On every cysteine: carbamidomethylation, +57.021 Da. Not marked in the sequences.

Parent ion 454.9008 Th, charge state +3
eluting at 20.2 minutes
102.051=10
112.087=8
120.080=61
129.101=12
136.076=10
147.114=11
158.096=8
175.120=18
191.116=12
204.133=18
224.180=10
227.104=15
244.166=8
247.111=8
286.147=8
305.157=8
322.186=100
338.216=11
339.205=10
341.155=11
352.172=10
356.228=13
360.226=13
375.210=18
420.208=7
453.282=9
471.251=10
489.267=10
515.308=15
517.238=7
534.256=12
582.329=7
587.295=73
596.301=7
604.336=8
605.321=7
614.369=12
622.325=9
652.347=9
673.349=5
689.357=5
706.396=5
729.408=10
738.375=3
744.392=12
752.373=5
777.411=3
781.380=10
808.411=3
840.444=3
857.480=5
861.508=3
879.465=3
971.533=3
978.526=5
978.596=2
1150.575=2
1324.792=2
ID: KLNPEEYEGVGK (confident)
Modified residues: none
Molecular formula: C60H95N15O21
Precursor mass error: -1.6 ppm
Matched intensity: 22%
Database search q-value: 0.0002
Measured neutral mass: 1361.681 Da
Matched peaks: 147.114 -> y1 | 204.133 -> y2 | 360.226 -> y4 | 489.267 -> y5 | 781.380 -> y7 | 356.228 -> b3 | 453.282 -> b4 | 582.329 -> b5 | 129.101 -> y1-H2O | 471.251 -> y5-H2O | 224.180 -> b2-H2O | 338.216 -> b3-H2O | 339.205 -> b3-NH3 | 136.076 -> Y immonium

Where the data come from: Species sampled: Oryctolagus cuniculus cuniculus. Conditions of this sample: strain: paternal line R; material: spermatozoa. Proteolytic enzyme: trypsin. Instrument used: TripleTOF 5600.